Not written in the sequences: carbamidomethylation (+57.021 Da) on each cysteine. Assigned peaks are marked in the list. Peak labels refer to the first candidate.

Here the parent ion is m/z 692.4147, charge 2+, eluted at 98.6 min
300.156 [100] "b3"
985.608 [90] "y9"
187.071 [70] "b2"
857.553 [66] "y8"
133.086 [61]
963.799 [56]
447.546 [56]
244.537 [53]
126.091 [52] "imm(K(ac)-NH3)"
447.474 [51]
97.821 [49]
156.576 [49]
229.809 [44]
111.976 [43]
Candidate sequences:
1. DAIVQAVK(+42.01)GLVTK (0.50)
2. DAIVQAVKGLVTK(+42.01) (0.40)
Neutral mass: 1382.815 Da

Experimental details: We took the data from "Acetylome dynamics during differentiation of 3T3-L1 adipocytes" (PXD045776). This sample is of Mus musculus origin. Recorded for this sample: strain: 3T3-L1; material: differentiating adipocyte cells; extract: acetyl-lysine peptide immunoaffinity enrichment. Proteins were cut into peptides with trypsin. Acquisition instrument: Q Exactive HF.